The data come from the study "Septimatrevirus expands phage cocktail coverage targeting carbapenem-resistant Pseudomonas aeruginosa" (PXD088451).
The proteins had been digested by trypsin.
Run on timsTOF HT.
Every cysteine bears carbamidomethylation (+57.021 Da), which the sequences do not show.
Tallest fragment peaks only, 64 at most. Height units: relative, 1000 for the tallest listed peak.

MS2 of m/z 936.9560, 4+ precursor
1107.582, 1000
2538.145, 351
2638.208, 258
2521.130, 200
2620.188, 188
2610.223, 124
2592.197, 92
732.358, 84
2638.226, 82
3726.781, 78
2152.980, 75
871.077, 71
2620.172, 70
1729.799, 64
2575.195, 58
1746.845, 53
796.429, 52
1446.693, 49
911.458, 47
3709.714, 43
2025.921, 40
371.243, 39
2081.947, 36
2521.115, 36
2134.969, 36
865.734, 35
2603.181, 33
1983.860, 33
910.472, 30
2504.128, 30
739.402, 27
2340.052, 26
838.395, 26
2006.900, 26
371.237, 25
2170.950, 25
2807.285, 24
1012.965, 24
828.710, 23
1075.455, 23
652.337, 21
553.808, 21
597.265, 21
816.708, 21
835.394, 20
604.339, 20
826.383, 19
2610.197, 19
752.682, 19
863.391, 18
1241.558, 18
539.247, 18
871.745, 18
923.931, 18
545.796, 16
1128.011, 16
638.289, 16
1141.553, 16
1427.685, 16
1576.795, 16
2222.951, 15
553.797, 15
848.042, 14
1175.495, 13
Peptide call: QAVADALWAAHNGGTPWDYGATNNGVPVDGPN(deam)GVPVR - likely, 80%; other - long shot, 20%
Peak identities: y11 at 1107.582, b26 at 2638.208, b25-H2O at 2521.130, b26-H2O at 2620.188, a26 at 2610.223, b15(2+) at 732.358, b21 at 2152.980, b17-NH3 at 1729.799, b17 at 1746.845, y8 at 796.429, b15-NH3 at 1446.693, y9 at 911.458, y3 at 371.243, b20 at 2081.947, b21-H2O at 2134.969, y7 at 739.402, b8-NH3 at 838.395, b19-H2O at 2006.900, b19(2+) at 1012.965, b7-NH3 at 652.337, b24(2+) at 1241.558, b6-NH3 at 539.247, y22(2+) at 1141.553